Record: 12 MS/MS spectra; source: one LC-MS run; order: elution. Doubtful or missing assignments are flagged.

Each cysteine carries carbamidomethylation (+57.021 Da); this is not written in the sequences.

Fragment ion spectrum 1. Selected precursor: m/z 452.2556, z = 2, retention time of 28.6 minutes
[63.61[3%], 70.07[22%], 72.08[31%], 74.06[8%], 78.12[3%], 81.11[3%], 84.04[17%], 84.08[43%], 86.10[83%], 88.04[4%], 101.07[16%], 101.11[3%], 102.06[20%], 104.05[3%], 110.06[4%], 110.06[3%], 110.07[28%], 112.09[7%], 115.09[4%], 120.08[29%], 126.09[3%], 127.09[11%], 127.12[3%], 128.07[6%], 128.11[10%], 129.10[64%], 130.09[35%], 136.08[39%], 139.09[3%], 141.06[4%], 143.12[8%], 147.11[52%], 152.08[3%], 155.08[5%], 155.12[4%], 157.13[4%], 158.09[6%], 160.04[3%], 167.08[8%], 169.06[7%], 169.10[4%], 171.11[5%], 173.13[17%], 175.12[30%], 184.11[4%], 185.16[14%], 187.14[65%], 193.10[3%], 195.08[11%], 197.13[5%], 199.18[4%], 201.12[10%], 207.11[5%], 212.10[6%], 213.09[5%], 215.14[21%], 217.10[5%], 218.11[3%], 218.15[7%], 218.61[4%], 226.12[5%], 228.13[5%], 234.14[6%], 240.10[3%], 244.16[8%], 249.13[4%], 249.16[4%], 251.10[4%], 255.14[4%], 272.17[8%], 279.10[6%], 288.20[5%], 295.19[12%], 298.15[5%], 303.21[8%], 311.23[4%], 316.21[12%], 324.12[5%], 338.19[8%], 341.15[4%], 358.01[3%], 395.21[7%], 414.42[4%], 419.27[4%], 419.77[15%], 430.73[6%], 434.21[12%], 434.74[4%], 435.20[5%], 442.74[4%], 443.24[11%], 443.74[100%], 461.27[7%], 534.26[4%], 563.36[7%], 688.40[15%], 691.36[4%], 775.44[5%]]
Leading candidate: (+26)-QGEFLRK, probability 0.25
Labelled peaks: E-H2O immonium at 84.04; K-NH3 immonium at 84.08; L/I immonium at 86.10; Q immonium at 101.07; K immonium at 101.11; E immonium at 102.06; R-NH3 immonium at 112.09; F immonium at 120.08; a1 at 127.09; y1-H2O at 129.10; y1-NH3 at 130.09; y1 at 147.11; b1 at 155.08; a2 at 184.11; b2-NH3 at 195.08; b2 at 212.10; y2 at 303.21; b3-NH3 at 324.12; y5-NH3^2 at 338.19; b3 at 341.15; precursor-H2O^2 at 443.24; precursor-NH3^2 at 443.74; y4 at 563.36

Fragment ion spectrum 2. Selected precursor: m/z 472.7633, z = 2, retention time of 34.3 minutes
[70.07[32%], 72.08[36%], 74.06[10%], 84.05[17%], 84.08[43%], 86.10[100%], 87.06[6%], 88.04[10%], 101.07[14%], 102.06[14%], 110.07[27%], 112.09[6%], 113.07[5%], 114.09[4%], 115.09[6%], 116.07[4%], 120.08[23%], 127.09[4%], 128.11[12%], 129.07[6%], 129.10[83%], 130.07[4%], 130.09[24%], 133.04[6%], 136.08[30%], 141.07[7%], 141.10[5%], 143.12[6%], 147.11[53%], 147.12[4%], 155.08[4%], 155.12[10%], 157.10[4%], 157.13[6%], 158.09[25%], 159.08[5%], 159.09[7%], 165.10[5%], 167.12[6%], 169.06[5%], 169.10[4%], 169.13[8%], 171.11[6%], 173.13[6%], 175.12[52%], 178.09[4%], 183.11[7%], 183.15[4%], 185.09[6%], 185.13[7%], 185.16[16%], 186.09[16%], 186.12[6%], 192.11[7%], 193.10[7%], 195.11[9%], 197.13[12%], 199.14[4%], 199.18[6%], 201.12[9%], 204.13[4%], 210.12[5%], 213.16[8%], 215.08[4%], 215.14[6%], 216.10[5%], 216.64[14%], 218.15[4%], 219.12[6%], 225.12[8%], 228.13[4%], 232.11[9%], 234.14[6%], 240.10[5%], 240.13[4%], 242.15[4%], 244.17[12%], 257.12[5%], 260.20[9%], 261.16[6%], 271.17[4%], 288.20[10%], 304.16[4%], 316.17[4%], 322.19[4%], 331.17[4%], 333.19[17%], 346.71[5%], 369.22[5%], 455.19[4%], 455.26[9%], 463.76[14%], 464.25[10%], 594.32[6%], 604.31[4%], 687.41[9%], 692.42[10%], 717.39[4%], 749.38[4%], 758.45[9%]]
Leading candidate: (ac)-KGIVGDWK, probability 0.50
Labelled peaks: V immonium at 72.08; K-NH3 immonium at 84.08; L/I immonium at 86.10; D immonium at 88.04; y1-H2O at 129.10; y1-NH3 at 130.09; a1 at 143.12; y1 at 147.11; W immonium at 159.09; b1 at 171.11; b2-H2O at 210.12; b2 at 228.13; y2-NH3 at 316.17; y2 at 333.19; precursor-H2O^2 at 463.76; precursor-NH3^2 at 464.25; b6-H2O at 594.32; y5 at 604.31; y6 at 717.39

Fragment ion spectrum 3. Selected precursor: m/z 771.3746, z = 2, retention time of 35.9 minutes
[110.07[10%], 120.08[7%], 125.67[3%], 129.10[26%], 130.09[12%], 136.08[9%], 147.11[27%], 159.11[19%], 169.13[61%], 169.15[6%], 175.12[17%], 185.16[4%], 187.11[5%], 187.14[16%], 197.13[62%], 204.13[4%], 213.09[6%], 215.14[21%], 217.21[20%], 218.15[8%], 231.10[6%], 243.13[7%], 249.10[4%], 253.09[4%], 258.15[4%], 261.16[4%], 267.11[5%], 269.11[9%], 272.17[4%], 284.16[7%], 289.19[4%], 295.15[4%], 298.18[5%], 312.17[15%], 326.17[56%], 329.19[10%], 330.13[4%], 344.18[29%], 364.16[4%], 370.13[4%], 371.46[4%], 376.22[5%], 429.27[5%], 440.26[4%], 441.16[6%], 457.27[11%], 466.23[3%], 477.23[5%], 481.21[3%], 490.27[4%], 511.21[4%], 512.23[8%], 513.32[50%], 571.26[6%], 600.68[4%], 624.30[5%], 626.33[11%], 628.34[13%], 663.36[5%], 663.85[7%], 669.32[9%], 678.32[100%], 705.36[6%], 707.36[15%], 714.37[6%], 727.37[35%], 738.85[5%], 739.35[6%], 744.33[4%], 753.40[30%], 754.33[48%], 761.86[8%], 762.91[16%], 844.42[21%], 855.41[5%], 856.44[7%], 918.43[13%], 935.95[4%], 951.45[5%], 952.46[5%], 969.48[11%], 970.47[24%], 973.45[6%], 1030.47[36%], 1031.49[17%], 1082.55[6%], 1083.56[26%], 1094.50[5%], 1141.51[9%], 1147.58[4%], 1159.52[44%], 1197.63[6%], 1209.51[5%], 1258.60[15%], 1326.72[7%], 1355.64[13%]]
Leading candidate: SVPVEGESEH(ox)VSAAK, probability 0.75
Labelled peaks: H immonium at 110.07; y1-H2O at 129.10; y1-NH3 at 130.09; y1 at 147.11; a2 at 159.11; b2 at 187.11; y2 at 218.15; int. VSA at 258.15; b3 at 284.16; y3 at 289.19; int. PVE at 326.17; y4 at 376.22; int. PVEGE at 512.23; y11-H2O^2 at 571.26; y6 at 628.34; y13-H2O^2 at 669.32; y13^2 at 678.32; y8 at 844.42; y9 at 973.45; y10 at 1030.47; y11-H2O at 1141.51; y11 at 1159.52; y12 at 1258.60; y13 at 1355.64

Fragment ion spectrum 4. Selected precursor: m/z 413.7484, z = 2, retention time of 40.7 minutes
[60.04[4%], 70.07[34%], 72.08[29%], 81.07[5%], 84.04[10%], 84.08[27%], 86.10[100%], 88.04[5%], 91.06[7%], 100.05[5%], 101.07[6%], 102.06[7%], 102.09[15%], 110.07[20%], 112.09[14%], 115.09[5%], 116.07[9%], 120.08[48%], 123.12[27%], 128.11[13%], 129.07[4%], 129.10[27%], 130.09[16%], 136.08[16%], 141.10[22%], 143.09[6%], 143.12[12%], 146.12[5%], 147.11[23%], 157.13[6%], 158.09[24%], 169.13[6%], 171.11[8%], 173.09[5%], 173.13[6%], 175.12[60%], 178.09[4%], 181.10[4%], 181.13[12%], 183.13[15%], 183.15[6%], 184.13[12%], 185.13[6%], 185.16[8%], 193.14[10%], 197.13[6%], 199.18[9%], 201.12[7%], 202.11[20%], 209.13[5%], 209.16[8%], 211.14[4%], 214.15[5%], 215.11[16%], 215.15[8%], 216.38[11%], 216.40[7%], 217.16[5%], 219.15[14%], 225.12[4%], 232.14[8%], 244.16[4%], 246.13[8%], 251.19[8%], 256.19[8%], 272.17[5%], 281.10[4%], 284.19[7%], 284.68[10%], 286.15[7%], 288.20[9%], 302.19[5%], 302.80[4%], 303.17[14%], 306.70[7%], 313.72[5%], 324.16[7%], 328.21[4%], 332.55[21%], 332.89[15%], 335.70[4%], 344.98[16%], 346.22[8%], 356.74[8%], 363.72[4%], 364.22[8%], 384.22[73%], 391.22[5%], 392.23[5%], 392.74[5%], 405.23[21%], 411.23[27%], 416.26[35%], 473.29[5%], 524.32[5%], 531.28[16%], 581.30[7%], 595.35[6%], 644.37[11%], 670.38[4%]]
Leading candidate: (+26)-RLDLAGR, probability 0.60 or (+26)-RLDIAGR, probability 0.20 or (+26)-RIDIAGR, probability 0.05
Labelled peaks under the best match: L/I immonium at 86.10; D immonium at 88.04; R-NH3 immonium at 112.09; y1-NH3 at 158.09; y1 at 175.12; b1 at 183.13; y2-NH3 at 215.11; y2 at 232.14; y3-NH3 at 286.15; y3 at 303.17; precursor-NH3^2 at 405.23; b3 at 411.23; y4 at 416.26; b4 at 524.32; y5 at 531.28; b5 at 595.35; y6 at 644.37

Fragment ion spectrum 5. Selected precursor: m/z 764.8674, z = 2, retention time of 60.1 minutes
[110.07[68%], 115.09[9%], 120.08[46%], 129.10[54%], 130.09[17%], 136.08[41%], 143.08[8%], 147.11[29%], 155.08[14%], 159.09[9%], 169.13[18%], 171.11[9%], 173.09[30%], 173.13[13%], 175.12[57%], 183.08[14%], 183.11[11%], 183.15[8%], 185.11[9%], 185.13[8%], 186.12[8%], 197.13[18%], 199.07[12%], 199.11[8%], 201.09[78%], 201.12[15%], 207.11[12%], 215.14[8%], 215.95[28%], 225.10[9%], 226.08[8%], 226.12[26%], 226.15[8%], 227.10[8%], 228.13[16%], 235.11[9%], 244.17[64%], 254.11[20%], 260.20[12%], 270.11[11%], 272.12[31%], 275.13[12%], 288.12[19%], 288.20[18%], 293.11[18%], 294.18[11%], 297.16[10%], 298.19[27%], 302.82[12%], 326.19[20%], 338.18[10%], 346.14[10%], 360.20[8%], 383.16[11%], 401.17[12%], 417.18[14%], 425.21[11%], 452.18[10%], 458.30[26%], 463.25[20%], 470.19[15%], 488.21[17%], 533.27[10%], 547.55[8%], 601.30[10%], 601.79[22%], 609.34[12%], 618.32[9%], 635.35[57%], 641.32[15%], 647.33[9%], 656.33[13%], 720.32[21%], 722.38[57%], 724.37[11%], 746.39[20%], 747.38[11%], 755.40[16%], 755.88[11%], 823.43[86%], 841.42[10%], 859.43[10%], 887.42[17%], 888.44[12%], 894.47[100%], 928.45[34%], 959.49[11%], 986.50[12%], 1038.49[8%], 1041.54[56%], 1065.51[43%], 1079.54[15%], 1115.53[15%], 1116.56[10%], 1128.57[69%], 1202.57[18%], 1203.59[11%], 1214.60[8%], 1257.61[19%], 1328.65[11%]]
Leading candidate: EAAESFATSPLSYR, probability 0.99
Precursor error: -0.2 ppm | Protein match: Pyruvate kinase PKLR (Pklr, P53657) | Protein's organism: Mus musculus
Labelled peaks: int. AA-CO at 115.09; F immonium at 120.08; Y immonium at 136.08; int. AA at 143.08; a2 at 173.09; int. LS-CO at 173.13; y1 at 175.12; b2-H2O at 183.08; int. LS-H2O at 183.11; b2 at 201.09; int. LS at 201.12; int. SF-CO at 207.11; int. SF at 235.11; b3-H2O at 254.11; int. AES-H2O at 270.11; b3 at 272.12; int. AES at 288.12; y2 at 338.18; b4-H2O at 383.16; b4 at 401.17; y3 at 425.21; b5-H2O at 470.19; y5-NH3 at 618.32; y5 at 635.35; y6 at 722.38; y7 at 823.43; y8 at 894.47; y9 at 1041.54; y10 at 1128.57; y11 at 1257.61; y12 at 1328.65

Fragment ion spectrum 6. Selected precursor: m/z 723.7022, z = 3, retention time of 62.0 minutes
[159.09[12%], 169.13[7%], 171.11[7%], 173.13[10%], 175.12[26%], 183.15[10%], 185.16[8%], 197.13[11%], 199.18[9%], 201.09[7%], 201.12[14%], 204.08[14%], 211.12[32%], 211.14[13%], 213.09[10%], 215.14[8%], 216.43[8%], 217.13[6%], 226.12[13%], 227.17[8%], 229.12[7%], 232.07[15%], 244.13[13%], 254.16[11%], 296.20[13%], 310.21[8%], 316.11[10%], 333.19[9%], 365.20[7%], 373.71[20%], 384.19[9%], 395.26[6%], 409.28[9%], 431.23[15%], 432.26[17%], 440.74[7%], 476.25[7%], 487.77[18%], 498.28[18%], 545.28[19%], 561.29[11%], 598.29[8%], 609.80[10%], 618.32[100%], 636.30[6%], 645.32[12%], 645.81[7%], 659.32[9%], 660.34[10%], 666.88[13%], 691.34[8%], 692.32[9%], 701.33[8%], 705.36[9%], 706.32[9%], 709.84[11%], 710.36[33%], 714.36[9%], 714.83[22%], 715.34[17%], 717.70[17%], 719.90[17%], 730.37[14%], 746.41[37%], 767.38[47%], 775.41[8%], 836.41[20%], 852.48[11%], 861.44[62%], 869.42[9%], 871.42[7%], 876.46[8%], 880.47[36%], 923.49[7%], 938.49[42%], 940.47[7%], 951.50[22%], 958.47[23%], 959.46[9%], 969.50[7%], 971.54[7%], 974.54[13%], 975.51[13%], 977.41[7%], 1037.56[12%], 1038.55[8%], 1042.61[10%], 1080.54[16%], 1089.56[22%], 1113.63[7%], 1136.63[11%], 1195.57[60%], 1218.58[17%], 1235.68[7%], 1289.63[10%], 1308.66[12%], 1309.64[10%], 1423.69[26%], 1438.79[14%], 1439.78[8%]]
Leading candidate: (+26)-ARPFPDGLAEDIDKGEVSAR, probability 0.60
Labelled peaks: int. GL at 171.11; y1 at 175.12; int. AE at 201.09; int. DI-CO at 201.12; int. PD at 213.09; int. DI at 229.12; int. DK at 244.13; b2 at 254.16; int. AED at 316.11; y3 at 333.19; y7-NH3^2 at 365.20; y7^2 at 373.71; b7^2 at 384.19; y8^2 at 431.23; y4 at 432.26; b8^2 at 440.74; b9^2 at 476.25; y9^2 at 487.77; b4 at 498.28; y10^2 at 545.28; y5 at 561.29; b11^2 at 598.29; y11^2 at 609.80; y6 at 618.32; y12^2 at 645.32; b6 at 710.36; precursor-H2O^3 at 717.70; y14^2 at 730.37; y7 at 746.41; b7 at 767.38; y16^2 at 836.41; a8 at 852.48; y8 at 861.44; b16^2 at 869.42; b8 at 880.47; b9 at 951.50; y18^2 at 958.47; y9 at 974.54; b10 at 1080.54; y10 at 1089.56; b11 at 1195.57; y11 at 1218.58; y12 at 1289.63; b12 at 1308.66; b13 at 1423.69

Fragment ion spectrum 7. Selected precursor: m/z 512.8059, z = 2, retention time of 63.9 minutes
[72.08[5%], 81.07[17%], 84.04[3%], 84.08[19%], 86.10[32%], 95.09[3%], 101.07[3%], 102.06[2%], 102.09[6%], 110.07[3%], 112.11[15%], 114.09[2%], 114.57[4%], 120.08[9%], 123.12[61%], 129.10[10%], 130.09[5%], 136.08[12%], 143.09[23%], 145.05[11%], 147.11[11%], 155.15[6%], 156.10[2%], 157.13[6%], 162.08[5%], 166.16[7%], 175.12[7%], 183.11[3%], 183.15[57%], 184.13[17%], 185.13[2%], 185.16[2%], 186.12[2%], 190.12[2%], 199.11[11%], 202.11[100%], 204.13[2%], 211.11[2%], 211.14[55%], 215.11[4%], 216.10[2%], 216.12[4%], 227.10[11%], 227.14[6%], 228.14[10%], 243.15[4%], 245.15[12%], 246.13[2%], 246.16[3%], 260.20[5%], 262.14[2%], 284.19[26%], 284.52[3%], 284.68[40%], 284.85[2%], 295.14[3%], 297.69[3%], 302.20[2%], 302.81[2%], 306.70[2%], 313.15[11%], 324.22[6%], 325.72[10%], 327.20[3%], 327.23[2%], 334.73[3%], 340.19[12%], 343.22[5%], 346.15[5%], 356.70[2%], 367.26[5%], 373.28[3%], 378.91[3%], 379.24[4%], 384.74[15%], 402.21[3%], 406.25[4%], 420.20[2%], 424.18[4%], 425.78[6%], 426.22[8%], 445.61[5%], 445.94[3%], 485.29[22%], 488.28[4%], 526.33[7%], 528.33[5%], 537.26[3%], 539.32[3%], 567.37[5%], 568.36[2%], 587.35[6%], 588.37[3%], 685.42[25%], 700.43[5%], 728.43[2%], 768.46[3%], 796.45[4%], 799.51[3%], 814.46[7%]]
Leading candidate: (+26)-LAEPSQLLK, probability 0.75
Labelled peaks: E-H2O immonium at 84.04; K-NH3 immonium at 84.08; L/I immonium at 86.10; Q immonium at 101.07; E immonium at 102.06; a1 at 112.11; y1-H2O at 129.10; y1-NH3 at 130.09; y1 at 147.11; a2 at 183.15; b2 at 211.14; y2 at 260.20; int. PSQ-H2O at 295.14; int. PSQ at 313.15; b3 at 340.19; y6^2 at 343.22; y3 at 373.28; y5 at 588.37; y6 at 685.42; y7-H2O at 796.45; y7 at 814.46

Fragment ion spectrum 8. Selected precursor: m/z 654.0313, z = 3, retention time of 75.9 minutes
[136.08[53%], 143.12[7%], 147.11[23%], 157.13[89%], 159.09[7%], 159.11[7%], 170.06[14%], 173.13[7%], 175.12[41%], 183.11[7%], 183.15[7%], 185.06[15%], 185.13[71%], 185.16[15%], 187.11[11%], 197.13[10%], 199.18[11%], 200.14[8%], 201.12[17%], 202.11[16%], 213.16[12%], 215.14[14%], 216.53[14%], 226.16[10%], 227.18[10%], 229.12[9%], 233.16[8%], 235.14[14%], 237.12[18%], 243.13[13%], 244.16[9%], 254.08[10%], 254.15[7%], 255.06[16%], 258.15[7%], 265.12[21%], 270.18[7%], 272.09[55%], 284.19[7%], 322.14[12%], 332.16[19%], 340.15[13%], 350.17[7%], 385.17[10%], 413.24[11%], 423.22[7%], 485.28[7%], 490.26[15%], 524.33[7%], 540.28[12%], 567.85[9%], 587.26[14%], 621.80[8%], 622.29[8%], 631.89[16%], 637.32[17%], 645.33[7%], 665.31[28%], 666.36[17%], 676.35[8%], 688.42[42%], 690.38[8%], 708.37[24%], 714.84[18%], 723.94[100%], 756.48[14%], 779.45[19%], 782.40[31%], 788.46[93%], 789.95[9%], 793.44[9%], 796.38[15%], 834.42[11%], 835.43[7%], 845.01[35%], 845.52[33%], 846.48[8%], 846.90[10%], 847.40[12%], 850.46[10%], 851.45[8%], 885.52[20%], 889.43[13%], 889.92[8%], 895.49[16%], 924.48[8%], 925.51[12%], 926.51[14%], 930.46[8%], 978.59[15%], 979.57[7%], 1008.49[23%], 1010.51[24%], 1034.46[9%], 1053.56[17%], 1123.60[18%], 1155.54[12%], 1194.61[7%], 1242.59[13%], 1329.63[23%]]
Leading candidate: (ac)-DNLEALQRPMLLHLVR, probability 0.65
Labelled peaks: y1 at 175.12; b2-H2O at 254.08; b2-NH3 at 255.06; b2 at 272.09; b3 at 385.17; y4 at 524.33; b9^2 at 540.28; y9^2 at 567.85; y11^2 at 688.42; y12^2 at 723.94; y13-H2O^2 at 779.45; y13^2 at 788.46; b14-NH3^2 at 835.43; y14^2 at 845.01; y8 at 978.59

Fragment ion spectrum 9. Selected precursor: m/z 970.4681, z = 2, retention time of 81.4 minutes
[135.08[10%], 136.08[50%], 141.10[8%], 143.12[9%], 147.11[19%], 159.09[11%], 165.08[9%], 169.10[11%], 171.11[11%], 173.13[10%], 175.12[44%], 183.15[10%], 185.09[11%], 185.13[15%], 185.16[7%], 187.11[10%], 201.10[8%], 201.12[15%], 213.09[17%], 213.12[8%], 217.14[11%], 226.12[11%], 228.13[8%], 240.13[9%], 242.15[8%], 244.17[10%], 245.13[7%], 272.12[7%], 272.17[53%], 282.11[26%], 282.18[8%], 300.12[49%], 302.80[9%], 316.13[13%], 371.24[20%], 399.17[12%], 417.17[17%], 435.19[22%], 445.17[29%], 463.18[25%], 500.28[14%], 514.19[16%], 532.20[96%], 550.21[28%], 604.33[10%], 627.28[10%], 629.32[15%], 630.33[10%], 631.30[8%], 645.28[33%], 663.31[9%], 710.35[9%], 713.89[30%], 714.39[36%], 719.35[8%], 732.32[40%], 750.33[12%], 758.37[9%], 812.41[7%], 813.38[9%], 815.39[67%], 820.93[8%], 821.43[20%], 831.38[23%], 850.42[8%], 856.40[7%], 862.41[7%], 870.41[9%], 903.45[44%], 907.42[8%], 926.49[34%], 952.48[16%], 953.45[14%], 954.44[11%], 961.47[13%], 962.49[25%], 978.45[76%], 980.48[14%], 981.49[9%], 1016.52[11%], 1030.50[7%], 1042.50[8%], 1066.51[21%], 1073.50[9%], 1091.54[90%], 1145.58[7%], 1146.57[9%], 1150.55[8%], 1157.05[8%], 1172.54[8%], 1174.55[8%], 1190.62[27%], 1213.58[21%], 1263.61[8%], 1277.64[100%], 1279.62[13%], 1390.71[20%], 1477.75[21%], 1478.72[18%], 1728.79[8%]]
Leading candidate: (+26)-EGSYSISVLYGEEEVPR, probability 0.90
Precursor error: +0.3 ppm | Protein match: Filamin-A (Flna, Q8BTM8) | Protein's organism: Mus musculus
Labelled peaks: Y immonium at 136.08; int. SV-H2O at 169.10; int. SI-CO at 173.13; y1 at 175.12; a2 at 185.09; int. SV at 187.11; int. SI at 201.12; b2 at 213.09; a3 at 272.12; y2 at 272.17; b3-H2O at 282.11; b3 at 300.12; y3 at 371.24; a4 at 435.19; b4-H2O at 445.17; b4 at 463.18; y4 at 500.28; b5-H2O at 532.20; b5 at 550.21; y5 at 629.32; b6-H2O at 645.28; b6 at 663.31; b7-H2O at 732.32; b7 at 750.33; y6 at 758.37; y14-NH3^2 at 812.41; y7 at 815.39; b8-H2O at 831.38; precursor-H2O^2 at 961.47; b9 at 962.49; y8 at 978.45; y9 at 1091.54; y10 at 1190.62; y11 at 1277.64; y12 at 1390.71; y13 at 1477.75

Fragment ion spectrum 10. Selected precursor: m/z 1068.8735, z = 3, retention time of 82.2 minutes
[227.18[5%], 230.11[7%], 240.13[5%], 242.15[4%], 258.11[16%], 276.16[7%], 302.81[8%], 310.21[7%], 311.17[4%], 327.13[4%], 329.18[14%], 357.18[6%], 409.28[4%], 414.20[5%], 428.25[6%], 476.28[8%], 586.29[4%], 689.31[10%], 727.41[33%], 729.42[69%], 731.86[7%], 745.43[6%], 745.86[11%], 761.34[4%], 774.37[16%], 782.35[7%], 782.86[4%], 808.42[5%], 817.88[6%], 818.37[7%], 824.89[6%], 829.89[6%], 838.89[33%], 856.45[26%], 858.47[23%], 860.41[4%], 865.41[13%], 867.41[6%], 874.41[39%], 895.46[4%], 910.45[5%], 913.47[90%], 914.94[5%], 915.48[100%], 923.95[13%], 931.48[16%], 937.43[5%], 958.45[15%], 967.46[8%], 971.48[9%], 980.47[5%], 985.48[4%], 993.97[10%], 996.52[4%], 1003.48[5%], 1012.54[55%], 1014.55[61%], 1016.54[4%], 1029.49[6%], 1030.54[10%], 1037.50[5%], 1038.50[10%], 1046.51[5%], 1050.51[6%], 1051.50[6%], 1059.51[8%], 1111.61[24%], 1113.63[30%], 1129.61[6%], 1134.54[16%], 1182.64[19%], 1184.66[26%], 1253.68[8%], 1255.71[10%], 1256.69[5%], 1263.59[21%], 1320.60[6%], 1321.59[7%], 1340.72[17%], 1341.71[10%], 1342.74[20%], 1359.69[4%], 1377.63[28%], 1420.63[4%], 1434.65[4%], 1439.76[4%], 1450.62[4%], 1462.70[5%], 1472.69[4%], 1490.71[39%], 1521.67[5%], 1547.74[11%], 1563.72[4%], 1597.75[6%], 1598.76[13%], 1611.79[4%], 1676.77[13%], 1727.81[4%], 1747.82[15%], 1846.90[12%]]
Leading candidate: not identified

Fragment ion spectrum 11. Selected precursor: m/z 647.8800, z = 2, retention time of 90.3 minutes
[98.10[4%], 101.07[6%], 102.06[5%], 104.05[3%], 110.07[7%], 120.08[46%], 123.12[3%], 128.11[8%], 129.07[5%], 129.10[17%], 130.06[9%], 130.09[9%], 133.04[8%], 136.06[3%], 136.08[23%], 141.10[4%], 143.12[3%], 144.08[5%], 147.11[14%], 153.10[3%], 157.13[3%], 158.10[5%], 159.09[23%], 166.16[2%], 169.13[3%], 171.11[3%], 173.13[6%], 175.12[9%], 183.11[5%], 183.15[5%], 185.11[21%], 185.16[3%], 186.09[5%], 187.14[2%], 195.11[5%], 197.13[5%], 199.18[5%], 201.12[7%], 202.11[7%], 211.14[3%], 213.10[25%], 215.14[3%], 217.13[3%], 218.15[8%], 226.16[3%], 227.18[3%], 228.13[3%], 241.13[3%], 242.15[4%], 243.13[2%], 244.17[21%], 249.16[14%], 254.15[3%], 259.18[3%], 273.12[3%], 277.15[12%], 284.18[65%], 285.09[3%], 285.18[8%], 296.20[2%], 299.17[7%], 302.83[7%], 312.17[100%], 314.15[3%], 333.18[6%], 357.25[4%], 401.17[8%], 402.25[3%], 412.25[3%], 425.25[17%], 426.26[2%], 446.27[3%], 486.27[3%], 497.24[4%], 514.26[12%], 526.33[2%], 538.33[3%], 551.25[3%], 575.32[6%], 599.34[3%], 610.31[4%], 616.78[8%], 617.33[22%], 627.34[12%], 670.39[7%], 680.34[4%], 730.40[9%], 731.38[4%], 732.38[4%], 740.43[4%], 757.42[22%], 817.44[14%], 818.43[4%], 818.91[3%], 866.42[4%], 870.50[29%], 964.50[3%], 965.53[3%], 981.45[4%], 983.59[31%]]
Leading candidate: (+26)-VWIISGQQLPK, probability 0.85
Precursor error: +0.7 ppm | Protein match: 1-phosphatidylinositol 4,5-bisphosphate phosphodiesterase delta-1 (Plcd1, Q8R3B1) | Protein's organism: Mus musculus
Labelled peaks: a1 at 98.10; Q immonium at 101.07; y1-H2O at 129.10; y1-NH3 at 130.09; y1 at 147.11; W immonium at 159.09; y2-H2O at 226.16; y2 at 244.17; int. SGQ at 273.12; a2 at 284.18; b2 at 312.17; int. GQQ at 314.15; y3 at 357.25; int. SGQQ at 401.17; b3 at 425.25; b4 at 538.33; y6 at 670.39; y7 at 757.42; y8 at 870.50; y9 at 983.59

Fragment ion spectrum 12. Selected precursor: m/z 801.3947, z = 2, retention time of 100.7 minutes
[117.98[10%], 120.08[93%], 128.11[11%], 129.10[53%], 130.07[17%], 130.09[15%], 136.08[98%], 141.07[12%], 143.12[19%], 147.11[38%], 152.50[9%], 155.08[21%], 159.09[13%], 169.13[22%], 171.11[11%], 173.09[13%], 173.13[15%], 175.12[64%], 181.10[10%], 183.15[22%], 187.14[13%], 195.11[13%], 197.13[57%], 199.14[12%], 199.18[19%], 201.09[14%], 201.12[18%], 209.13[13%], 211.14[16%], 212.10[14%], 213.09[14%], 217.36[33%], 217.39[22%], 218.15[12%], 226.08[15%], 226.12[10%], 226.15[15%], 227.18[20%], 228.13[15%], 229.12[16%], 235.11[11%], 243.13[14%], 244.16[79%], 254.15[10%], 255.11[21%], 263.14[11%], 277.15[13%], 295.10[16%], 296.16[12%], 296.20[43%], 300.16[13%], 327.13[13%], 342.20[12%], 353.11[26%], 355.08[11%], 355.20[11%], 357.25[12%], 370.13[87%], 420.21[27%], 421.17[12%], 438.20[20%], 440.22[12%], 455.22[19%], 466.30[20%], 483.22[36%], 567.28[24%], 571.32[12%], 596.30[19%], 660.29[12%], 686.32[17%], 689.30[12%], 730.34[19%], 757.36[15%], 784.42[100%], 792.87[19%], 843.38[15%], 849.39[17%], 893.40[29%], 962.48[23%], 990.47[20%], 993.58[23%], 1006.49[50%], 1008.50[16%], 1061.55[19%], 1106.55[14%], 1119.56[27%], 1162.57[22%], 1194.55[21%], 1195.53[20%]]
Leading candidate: (+26)-NNDLILYYFSDAK, probability 0.90
Precursor error: -1.5 ppm | Protein match: Long-chain-fatty-acid--CoA ligase 5 (Acsl5, Q8JZR0) | Protein's organism: Mus musculus
Labelled peaks: F immonium at 120.08; y1-H2O at 129.10; y1-NH3 at 130.09; Y immonium at 136.08; b1 at 141.07; y1 at 147.11; y2-NH3 at 201.12; y2 at 218.15; b2 at 255.11; b3-NH3 at 353.11; b3 at 370.13; y4 at 420.21; y7-H2O^2 at 438.20; int. LYY at 440.22; a4 at 455.22; b4 at 483.22; y5 at 567.28; b5 at 596.30; y6 at 730.34; precursor-NH3^2 at 792.87; y7 at 893.40; y8 at 1006.49; y9 at 1119.56

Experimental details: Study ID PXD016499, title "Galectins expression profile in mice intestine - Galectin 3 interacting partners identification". Sample origin: Mus musculus. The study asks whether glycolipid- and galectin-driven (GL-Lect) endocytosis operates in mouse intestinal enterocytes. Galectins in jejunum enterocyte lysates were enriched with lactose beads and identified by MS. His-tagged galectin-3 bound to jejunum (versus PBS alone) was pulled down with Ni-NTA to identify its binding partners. Conditions of this sample: strain: C57BL/6; material: jejunum enterocytes. Digestion was done with trypsin. The spectra were recorded with HCD fragmentation.